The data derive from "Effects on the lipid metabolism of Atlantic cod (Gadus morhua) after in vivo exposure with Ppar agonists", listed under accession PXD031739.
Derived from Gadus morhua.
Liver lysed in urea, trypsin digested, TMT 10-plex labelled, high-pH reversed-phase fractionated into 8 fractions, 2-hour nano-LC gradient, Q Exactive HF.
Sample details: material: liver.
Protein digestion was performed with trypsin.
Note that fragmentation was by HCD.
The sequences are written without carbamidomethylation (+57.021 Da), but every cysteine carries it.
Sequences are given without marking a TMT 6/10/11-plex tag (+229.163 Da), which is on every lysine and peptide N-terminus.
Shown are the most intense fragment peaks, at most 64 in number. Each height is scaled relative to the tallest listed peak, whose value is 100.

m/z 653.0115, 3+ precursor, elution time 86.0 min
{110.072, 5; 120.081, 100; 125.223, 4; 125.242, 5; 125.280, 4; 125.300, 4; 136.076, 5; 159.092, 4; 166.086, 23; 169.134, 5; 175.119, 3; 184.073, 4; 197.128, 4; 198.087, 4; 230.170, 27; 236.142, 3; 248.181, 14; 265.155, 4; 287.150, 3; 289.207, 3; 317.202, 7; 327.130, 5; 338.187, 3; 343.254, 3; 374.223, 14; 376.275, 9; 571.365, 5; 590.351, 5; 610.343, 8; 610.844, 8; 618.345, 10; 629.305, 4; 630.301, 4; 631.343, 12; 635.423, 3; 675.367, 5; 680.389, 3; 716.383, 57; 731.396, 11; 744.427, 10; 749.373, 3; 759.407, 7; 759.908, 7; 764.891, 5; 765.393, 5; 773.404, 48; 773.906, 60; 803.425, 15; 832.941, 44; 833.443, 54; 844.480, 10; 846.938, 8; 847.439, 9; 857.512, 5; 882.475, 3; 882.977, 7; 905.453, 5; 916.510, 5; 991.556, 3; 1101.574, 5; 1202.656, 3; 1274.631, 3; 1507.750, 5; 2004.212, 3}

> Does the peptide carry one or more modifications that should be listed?
None to report.

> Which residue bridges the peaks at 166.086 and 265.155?
The gap is 99.069, which matches valine (V), residue mass 99.068.

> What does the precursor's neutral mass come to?
The expression (m/z − 1.00728) × 3 evaluates to 1956.013 Da.

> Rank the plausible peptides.
SGPFGQIFRPDNFVF
Conf.: 98%

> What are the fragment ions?
imm F = 120.081, y1 = 166.086, whole tag = 230.170, y2 = 265.155, a1 = 289.207, b1 = 317.202, int PDN = 327.130, b2 = 374.223, a4 = 590.351, b9(2+) = 610.343, b9(2+)+i = 610.844, b4 = 618.345, b5 = 675.367, b11(2+) = 716.383, b12-17(2+) = 764.891, b12-17(2+)+i = 765.393, b12(2+) = 773.404, b12(2+)+i = 773.906, b6 = 803.425, b13(2+) = 846.938, b13(2+)+i = 847.439, b7 = 916.510, b9-17 = 1202.656

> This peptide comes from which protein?
Tubulin beta chain (tubb5, A0A8C4ZP37), residues 78 to 92; the same sequence is also encoded elsewhere (other genes: 7).

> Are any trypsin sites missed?
Zero.

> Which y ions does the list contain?
y1 and y2.

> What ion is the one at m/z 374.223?
The signal at m/z 374.223 corresponds to b2, namely the first 2 residues (SG), charge 1+.